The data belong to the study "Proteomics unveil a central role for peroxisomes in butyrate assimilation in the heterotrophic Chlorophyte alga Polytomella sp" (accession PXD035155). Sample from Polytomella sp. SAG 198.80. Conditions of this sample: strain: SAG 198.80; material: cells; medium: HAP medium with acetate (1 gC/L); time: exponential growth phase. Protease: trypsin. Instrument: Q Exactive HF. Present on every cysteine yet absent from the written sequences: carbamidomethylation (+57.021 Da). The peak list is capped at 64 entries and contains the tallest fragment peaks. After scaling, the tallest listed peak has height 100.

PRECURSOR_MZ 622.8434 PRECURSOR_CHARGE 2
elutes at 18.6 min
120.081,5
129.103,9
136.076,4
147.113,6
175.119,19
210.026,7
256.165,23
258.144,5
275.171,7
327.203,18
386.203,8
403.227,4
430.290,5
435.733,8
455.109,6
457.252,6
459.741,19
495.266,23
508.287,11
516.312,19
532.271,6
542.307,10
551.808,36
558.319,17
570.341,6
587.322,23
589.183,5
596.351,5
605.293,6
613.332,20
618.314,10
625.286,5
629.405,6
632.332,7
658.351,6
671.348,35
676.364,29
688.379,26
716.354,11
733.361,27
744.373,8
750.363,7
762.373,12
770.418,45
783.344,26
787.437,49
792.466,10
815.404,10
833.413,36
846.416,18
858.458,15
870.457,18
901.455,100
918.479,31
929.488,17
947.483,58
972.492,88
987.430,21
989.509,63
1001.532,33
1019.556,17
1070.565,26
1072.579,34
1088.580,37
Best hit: AALAMVEEVRR
P(correct): 99%
Elemental formula: C52H93N17O16S; Monoisotopic mass: 1243.6707 Da; Precursor error: +1.2 ppm; Share of listed intensity explained: 50%; Bonds covered: 8 of 10; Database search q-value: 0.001; Order not shown by the fragments: V9-R10
Assignments:
175.119 → y1
430.290 → y3
688.379 → y5
787.437 → y6
918.479 → y7
459.741 → y7²⁺
989.509 → y8
495.266 → y8²⁺
551.808 → y9²⁺
587.322 → y10²⁺
256.165 → b3
327.203 → b4
815.404 → b8
1070.565 → b10
542.307 → y4-NH3
671.348 → y5-NH3
770.418 → y6-NH3
901.455 → y7-NH3
972.492 → y8-NH3